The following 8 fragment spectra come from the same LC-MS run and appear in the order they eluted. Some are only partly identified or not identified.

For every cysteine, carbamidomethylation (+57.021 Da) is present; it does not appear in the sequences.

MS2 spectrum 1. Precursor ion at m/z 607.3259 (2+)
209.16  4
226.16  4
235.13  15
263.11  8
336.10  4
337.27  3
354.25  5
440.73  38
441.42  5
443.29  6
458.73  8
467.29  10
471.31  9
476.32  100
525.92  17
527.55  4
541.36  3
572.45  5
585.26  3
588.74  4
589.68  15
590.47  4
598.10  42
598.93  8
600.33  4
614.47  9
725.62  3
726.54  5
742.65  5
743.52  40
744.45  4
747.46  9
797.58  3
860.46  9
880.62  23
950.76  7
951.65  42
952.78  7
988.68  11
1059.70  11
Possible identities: {"YVAHEFIQAK[Label:13C(6)15N(2)]": "confident, 99%"}
Chemical formula: C51[13C]6H84N12[15N]2O15
Calculated mass: 1212.6383 Da
Precursor error: -0.8 ppm
Taxon: Staphylococcus aureus
Peaks accounted for: 209.16 y2-17, 226.16 y2, 235.13 a2, 263.11 b2, 354.25 y3, 440.73 y7(2+), 443.29 a4, 467.29 y4, 471.31 b4, 476.32 y8(2+), 525.92 y9(2+), 572.45 a5, 598.10 precursor-18(2+), 600.33 b5, 614.47 y5, 725.62 y6-18, 726.54 y6-17, 743.52 y6, 744.45 y6+i, 747.46 b6, 860.46 b7, 880.62 y7, 951.65 y8, 952.78 y8+i, 988.68 b8, 1059.70 b9

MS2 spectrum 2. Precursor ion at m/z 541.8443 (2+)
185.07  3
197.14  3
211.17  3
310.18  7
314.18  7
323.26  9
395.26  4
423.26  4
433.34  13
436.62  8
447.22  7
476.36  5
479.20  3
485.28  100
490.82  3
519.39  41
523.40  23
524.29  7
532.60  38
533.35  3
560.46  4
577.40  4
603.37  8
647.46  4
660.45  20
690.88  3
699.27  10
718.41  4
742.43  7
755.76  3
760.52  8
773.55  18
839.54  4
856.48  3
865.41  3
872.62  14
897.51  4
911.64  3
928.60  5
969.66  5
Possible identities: {"IPVIHSLPAK[Label:13C(6)15N(2)]": "confident, 99%"}
Chemical formula: C45[13C]6H87N11[15N]2O12
Calculated mass: 1081.6739 Da
Precursor error: +0.1 ppm
Taxon: Staphylococcus aureus
Peaks accounted for: 211.17 b2, 310.18 b3, 323.26 y3, 423.26 b4, 485.28 y9(2+), 523.40 y5, 524.29 y5+i, 532.60 precursor-18(2+), 560.46 b5, 647.46 b6, 660.45 y6, 742.43 b7-18, 760.52 b7, 773.55 y7, 839.54 b8-18, 872.62 y8, 928.60 b9, 969.66 y9

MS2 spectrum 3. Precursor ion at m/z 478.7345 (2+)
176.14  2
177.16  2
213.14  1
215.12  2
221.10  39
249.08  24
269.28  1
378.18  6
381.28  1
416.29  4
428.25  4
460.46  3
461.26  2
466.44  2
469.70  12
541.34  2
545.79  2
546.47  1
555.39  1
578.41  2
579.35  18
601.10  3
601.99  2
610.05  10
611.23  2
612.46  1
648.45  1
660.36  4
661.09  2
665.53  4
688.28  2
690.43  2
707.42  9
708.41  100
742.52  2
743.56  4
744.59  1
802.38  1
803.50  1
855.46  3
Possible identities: {"TFEYFNK[Label:13C(6)15N(2)]": "confident, 99%"}
Chemical formula: C40[13C]6H61N7[15N]2O13
Calculated mass: 955.4531 Da
Precursor error: +1.4 ppm
Taxon: Staphylococcus aureus
Peaks accounted for: 221.10 a2, 249.08 b2, 378.18 b3, 416.29 y3, 428.25 y6(2+), 469.70 precursor-18(2+), 541.34 b4, 579.35 y4, 660.36 a5, 690.43 y5-18, 708.41 y5, 802.38 b6, 855.46 y6

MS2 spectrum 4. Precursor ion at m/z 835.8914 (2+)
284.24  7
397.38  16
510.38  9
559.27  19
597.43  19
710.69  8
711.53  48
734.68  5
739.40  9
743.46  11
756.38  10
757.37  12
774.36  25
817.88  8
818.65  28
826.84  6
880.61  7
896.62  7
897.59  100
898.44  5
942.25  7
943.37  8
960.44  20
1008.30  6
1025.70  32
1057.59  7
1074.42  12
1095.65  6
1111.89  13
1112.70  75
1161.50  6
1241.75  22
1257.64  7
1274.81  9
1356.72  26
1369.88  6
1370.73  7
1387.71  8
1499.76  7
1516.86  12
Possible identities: {"ANEDESQWNSLLEK[Label:13C(6)15N(2)]": "confident, 99%"}
Chemical formula: C64[13C]6H107N17[15N]2O28
Calculated mass: 1669.7675 Da
Precursor error: +0.5 ppm
Taxon: Staphylococcus aureus
Peaks accounted for: 284.24 y2, 397.38 y3, 510.38 y4, 559.27 b5, 597.43 y5, 711.53 y6, 734.68 y12-18(2+), 743.46 y12(2+), 756.38 b7-18, 757.37 b7-17, 774.36 b7, 826.84 precursor-18(2+), 880.61 y7-17, 897.59 y7, 898.44 y7+i, 943.37 b8-17, 960.44 b8, 1025.70 y8, 1057.59 b9-17, 1074.42 b9, 1095.65 y9-17, 1112.70 y9, 1161.50 b10, 1241.75 y10, 1257.64 b11-17, 1274.81 b11, 1356.72 y11, 1369.88 b12-18, 1370.73 b12-17, 1387.71 b12, 1499.76 b13-17, 1516.86 b13

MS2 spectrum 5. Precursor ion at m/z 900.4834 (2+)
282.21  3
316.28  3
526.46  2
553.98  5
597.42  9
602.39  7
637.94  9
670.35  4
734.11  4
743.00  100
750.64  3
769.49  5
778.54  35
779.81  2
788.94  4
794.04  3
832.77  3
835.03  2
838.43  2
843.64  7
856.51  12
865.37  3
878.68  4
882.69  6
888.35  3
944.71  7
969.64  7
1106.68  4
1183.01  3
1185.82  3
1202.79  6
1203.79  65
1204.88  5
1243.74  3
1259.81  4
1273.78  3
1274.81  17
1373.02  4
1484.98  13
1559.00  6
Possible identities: {"MLAPIAPHIGEELWSK[Label:13C(6)15N(2)]": "confident, 99%"}
Chemical formula: C77[13C]6H130N18[15N]2O22S
Calculated mass: 1798.9531 Da
Precursor error: -0.5 ppm
Taxon: Staphylococcus aureus
Peaks accounted for: 316.28 b3, 526.46 b5, 553.98 y9(2+), 597.42 b6, 602.39 y10(2+), 637.94 y11(2+), 734.11 y13-18(2+), 743.00 y13(2+), 778.54 y14(2+), 835.03 y15(2+), 856.51 y7, 944.71 b9, 969.64 y8, 1106.68 y9, 1185.82 y10-18, 1203.79 y10, 1204.88 y10+i, 1259.81 b12, 1274.81 y11, 1373.02 b13, 1484.98 y13, 1559.00 b14

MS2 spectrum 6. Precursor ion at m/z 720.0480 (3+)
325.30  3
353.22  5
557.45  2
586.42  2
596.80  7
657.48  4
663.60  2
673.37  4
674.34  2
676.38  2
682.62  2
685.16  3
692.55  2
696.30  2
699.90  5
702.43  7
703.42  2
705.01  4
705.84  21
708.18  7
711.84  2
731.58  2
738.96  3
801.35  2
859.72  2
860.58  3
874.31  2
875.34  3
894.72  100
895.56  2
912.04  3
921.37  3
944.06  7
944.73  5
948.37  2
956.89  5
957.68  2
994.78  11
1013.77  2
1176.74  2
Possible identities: {"GLTVPDVLLSGNHANIDAWR[Label:13C(6)15N(4)]": "leaning, 70%"}
Peaks accounted for: 596.80 y16(3+), 673.37 y12-18(2+), 738.96 y13(2+), 894.72 b18(2+) or y16(2+), 944.06 y17(2+), 994.78 y18(2+)

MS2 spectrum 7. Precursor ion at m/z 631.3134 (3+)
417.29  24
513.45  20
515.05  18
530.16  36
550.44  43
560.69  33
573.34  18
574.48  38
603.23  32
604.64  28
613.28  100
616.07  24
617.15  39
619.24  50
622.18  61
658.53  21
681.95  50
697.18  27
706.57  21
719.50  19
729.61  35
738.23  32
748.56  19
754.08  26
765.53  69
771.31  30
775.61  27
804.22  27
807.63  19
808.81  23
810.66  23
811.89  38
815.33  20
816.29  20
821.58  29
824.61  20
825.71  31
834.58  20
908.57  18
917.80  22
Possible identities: {"IYEMPLSAEEQALFDK[Label:13C(6)15N(2)]": "fairly confident, 85%"}
Chemical formula: C79[13C]6H130N16[15N]2O28S
Calculated mass: 1890.9165 Da
Precursor error: +1.0 ppm
Taxon: Staphylococcus aureus
Peaks accounted for: 417.29 y3, 530.16 y9(2+) or y4, 573.34 y10(2+) or b10-18(2+), 681.95 b12(2+), 729.61 y6 or b13-18(2+), 738.23 b13(2+), 808.81 y14(2+), 811.89 b14(2+), 834.58 b7

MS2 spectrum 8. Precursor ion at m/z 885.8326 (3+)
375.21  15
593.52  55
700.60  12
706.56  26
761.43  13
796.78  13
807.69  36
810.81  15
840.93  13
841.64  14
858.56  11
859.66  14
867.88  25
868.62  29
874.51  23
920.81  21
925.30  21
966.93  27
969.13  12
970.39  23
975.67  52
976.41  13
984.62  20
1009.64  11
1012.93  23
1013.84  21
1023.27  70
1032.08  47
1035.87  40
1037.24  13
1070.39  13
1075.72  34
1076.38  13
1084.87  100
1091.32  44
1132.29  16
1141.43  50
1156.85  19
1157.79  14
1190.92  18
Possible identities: {"CDVIAEGIVEAVK[Label:13C(6)15N(2)]EVDLTLPLVVR[Label:13C(6)15N(4)]": "confident, 99%"}
Chemical formula: C105[13C]12H201N23[15N]6O37S
Calculated mass: 2654.4684 Da
Precursor error: +2.9 ppm
Taxon: Staphylococcus aureus
Peaks accounted for: 375.21 b3, 593.52 y5, 700.60 y12(2+), 706.56 y6, 761.43 b14(2+) or y21(3+), 807.69 y7, 858.56 b8, 859.66 b16-18(2+), 868.62 b16(2+), 920.81 y8, 925.30 b17(2+), 975.67 b18(2+), 984.62 y18(2+), 1023.27 b19-18(2+), 1032.08 b19(2+), 1035.87 y9, 1075.72 y20-18(2+), 1084.87 y20(2+), 1132.29 y21-18(2+), 1141.43 y21(2+), 1190.92 y22(2+)

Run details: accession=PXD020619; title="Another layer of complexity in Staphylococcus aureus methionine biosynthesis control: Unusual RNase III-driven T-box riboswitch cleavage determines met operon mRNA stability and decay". In terms of species, the sample is from Staphylococcus aureus subsp. aureus str. Newman. Digestion: trypsin. How were the ions fragmented? By CID. Low-resolution MS/MS; allow 0.5 m/z on fragment masses.